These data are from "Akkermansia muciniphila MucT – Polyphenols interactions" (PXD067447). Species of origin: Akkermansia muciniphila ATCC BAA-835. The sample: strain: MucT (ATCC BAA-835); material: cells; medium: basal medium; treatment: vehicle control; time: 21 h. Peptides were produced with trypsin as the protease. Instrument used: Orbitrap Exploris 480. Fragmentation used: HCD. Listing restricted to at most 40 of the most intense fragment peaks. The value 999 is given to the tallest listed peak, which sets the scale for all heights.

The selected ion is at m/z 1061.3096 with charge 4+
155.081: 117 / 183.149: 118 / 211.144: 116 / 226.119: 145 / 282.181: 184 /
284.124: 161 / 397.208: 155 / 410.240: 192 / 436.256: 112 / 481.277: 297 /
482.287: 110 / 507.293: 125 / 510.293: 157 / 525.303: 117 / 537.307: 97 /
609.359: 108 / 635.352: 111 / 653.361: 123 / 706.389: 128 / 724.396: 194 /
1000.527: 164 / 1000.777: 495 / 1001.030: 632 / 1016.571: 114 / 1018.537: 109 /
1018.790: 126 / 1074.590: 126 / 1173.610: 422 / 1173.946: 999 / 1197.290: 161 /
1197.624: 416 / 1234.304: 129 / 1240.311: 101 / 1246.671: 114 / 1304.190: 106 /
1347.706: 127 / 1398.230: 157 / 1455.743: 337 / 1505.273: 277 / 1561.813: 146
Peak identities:
- 537.307: y9++
- 1016.571: y17++
- 1246.671: y21++
- 1304.190: y22++
- 1347.706: y23++
- 1398.230: y24++
- 1455.743: y25++
- 1505.273: y26++
- 1561.813: y27++
- 1173.610: y31+++
- 1197.290: y32+++
- 1000.527: y36++++
- 525.303: b6
- 653.361: b7
- 724.396: b8
- 155.081: b2-H2O
- 226.119: b3-H2O
- 436.256: b5-H2O
- 507.293: b6-H2O
- 706.389: b8-H2O
- 282.181: APL internal
- 284.124: APD internal
- 397.208: PDAL internal
- 410.240: PLAQ internal
- 481.277: PLAQA internal
- 510.293: PDALL internal
- 609.359: PDALLV internal
- 1000.777: y36++++ iso1
- 1001.030: y36++++ iso2
- 1173.946: y31+++ iso1
- 1197.624: y32+++ iso1
Peptide: ATAPLAQAPDALLVDTSDMTIDQVVRFITDNIQQKLSSR
Confidence: 0.90
Chemical formula: C183H305N51O62S
Theoretical neutral mass: 4241.2002 Da
Error: +2.1 ppm
Matched intensity: 87%
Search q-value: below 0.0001
Observed mass: 4241.209 Da